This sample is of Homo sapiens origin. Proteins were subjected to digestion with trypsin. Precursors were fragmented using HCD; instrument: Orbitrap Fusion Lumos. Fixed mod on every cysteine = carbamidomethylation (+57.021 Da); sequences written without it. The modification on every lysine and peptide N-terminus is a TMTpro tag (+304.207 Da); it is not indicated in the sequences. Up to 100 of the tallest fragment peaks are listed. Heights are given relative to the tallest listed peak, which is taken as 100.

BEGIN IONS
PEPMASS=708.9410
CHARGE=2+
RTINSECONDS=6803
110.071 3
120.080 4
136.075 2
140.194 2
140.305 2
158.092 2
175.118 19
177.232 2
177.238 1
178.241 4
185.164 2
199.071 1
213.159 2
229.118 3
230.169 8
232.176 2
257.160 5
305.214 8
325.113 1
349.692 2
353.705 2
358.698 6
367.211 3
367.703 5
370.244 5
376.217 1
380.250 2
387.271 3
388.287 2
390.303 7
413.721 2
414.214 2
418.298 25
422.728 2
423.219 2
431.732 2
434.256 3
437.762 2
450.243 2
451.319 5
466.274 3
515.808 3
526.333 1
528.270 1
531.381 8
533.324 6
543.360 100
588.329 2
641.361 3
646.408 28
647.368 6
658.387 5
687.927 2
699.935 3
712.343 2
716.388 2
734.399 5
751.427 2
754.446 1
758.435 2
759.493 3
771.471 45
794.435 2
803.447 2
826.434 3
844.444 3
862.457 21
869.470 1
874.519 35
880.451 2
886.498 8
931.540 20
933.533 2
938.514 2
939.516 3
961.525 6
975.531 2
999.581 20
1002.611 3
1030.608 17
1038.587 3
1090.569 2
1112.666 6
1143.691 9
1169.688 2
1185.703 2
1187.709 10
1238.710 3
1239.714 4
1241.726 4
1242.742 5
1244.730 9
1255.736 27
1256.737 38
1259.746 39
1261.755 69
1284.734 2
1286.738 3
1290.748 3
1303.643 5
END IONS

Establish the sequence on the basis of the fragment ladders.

Precursor m/z 708.9410, charge 2+, neutral mass 1415.867 Da.

y series, read from the C-terminus, starting from water plus a proton (19.018):
y1 175.118: +156.100 = R
y3 387.271: +212.153 = possibly L/I + V (order not shown)
y(n) 543.360: +156.089 = possibly R, or G + V (order not shown)
y(n) 658.387: +115.027 = D
y(n) 771.471: +113.084 = L/I
y(n) 886.498: +115.027 = D
y(n) 999.581: +113.083 = L/I
Last y ion to whole peptide (MH+): 417.29 = L/I with the terminal +304.21

The b series is read from the N-terminus and starts from a proton (1.007):
b1 418.298: +417.291 = L/I with the terminal +304.21
b2 531.381: +113.083 = L/I
b3 646.408: +115.027 = D
b4 759.493: +113.085 = L/I
b5 874.519: +115.026 = D
b6 931.540: +57.021 = G
b7 1030.608: +99.068 = V
b8 1143.691: +113.083 = L/I
Remainder from the last b ion to MH+ minus water: 255.17 = possibly R + V (order not shown)

Between the cleavages of b 1143.691 and y 175.118, by the precursor mass: 99.07 = V

LLDIDGVLVR is the matched peptide, and its calculated mass is 1415.867 Da. Caveat: nothing in these steps tells L from I.

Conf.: confident, 99%
What each peak is: 158.092 (y1-NH3), 175.118 (y1), 185.164 (internal-VL-CO), 213.159 (internal-VL), 229.118 (internal-LD), 257.160 (y2-NH3), 305.214 (whole tag), 370.244 (y3-NH3), 387.271 (y3), 390.303 (a1), 418.298 (b1), 526.333 (y5-NH3), 531.381 (b2), 543.360 (y5), 641.361 (y6-NH3), 646.408 (b3), 658.387 (y6), 699.935 (precursor-H2O++), 754.446 (y7-NH3), 759.493 (b4), 771.471 (y7), 869.470 (y8-NH3), 874.519 (b5), 886.498 (y8), 931.540 (b6), 999.581 (y9), 1002.611 (a7), 1030.608 (b7), 1143.691 (b8)